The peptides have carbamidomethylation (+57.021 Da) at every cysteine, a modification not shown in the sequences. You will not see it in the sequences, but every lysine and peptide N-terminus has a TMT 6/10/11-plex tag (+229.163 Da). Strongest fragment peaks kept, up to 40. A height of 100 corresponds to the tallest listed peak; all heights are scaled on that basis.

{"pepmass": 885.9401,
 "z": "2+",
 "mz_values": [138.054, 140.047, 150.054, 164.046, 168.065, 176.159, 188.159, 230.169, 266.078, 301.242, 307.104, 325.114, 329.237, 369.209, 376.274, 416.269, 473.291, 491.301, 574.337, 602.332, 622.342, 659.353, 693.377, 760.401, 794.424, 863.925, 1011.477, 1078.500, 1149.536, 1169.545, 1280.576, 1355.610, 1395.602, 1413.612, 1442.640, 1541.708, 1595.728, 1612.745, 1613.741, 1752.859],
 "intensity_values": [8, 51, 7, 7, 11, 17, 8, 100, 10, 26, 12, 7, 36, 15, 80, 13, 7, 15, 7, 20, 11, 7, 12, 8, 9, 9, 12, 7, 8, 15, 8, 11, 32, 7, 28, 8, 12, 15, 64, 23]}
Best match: VSGEGTGCTAMDK
Confidence: 0.99
Alternatives: none in contention
Formula: C66[13C]8H125N17[15N]2O26S2; Monoisotopic mass: 1769.8694 Da; Share of listed intensity explained: 62%; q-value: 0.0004; Protein match: LIM zinc-binding domain-containing protein (NEMVEDRAFT_v1g110149, A7S9J0); Measured neutral mass: 1769.866 Da; Order not shown by the fragments: G7-C8
Peaks accounted for:
- y1, 376.274
- y2, 491.301
- y3, 622.342
- y4, 693.377
- y5, 794.424
- y7, 1011.477
- y9, 1169.545
- y11, 1355.610
- y12, 1442.640
- b1, 329.237
- b2, 416.269
- b3, 473.291
- b4, 602.332
- b5, 659.353
- b6, 760.401
- b9, 1078.500
- b10, 1149.536
- b11, 1280.576
- b12, 1395.602
- a1, 301.242
- a4, 574.337
- cleaved tag, 230.169

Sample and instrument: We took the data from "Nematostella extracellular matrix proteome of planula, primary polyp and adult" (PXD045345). The biological source of the sample is Nematostella vectensis. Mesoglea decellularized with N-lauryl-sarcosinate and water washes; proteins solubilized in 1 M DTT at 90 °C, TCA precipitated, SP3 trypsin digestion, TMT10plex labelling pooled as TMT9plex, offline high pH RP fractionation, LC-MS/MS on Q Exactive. Sample details: material: decellularized mesoglea (extracellular matrix). Cleaved with trypsin. The data come from Q Exactive.